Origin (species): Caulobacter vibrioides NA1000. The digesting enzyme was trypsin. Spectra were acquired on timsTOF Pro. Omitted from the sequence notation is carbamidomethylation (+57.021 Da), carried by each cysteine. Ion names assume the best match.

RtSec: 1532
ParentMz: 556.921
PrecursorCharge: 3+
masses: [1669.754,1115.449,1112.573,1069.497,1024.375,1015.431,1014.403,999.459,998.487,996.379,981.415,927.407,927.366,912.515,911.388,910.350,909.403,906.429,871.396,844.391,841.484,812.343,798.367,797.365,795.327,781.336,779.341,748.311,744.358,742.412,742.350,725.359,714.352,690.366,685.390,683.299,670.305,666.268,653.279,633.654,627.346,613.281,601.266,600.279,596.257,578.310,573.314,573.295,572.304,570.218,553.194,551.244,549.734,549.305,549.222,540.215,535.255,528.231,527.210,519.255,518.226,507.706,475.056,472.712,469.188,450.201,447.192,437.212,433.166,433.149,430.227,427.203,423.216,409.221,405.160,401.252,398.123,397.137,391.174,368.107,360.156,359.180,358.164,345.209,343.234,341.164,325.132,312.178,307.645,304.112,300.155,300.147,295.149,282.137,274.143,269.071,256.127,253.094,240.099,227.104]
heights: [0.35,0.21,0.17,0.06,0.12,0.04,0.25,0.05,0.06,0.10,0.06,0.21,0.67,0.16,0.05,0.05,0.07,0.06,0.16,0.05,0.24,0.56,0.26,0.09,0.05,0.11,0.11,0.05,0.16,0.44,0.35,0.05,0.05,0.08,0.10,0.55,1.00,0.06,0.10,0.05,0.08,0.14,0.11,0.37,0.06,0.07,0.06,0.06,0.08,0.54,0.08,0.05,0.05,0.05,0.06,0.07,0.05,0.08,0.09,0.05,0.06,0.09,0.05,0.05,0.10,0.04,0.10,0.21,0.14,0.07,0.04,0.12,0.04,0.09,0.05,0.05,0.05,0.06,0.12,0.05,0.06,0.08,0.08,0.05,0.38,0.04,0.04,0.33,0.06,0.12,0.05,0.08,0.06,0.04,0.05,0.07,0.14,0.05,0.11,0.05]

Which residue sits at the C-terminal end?
Arginine (R).

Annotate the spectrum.
670.305 -> y5; 600.279 -> b5; 742.350 -> b7; 312.178 -> y2; 798.367 -> y6; 927.407 -> y7; 437.212 -> b4; 871.396 -> b8; 613.281 -> y4; 427.203 -> y3; 391.174 -> y6-NH3(2+); 781.336 -> y6-NH3; 653.279 -> y5-NH3; 409.221 -> a4; 909.403 -> y7-H2O; 1069.497 -> y9; 295.149 -> y2-NH3; 981.415 -> y8-NH3; 596.257 -> y4-NH3; 300.155 -> int. GEL; 551.244 -> p-NH3(3+); 999.459 -> b9

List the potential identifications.
HGELYAAEQGWDHR
Chance of being right: 0.99